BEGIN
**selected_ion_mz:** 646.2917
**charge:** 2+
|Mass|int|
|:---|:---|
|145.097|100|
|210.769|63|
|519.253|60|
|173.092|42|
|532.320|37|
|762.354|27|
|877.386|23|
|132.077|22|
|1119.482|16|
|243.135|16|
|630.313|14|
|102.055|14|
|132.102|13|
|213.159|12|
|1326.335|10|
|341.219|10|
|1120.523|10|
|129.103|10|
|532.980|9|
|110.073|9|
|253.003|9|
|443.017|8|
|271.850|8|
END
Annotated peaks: 132.102 [y1]; 762.354 [y6]; 877.386 [y7]; 1119.482 [y9]; 173.092 [b2]; 243.135 [y2-H2O]; 145.097 [a2]; 102.055 [imm. E]
Putative IDs: {"TANQDTREDEL": 0.90}
Modifications: none | Chemical formula: C50H82N16O24 | Monoisotopic mass: 1290.5688 Da | Mass error: +0.0 ppm | Bond coverage: 4 of 10 | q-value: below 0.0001 | Species: Bacillus subtilis | Measured neutral mass: 1290.569 Da | Order not shown by the fragments: T1-A2, N3-Q4, T6-E10

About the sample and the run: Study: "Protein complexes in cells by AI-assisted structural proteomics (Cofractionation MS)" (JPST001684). Sampled organism(s): Bacillus subtilis subsp. subtilis str. 168. The study maps protein–protein interactions in Bacillus subtilis by combining in-cell crosslinking MS, co-fractionation MS and AlphaFold-Multimer structure prediction. In this co-fractionation dataset, lysates of cells crosslinked in vivo with DSSO and of untreated cells (three replicates each) were separated by size exclusion chromatography and fractions analysed by label-free LC-MS/MS to compare co-elution profiles. Recorded for this sample: strain: 168. For digestion, trypsin was used. Instrument | Q Exactive.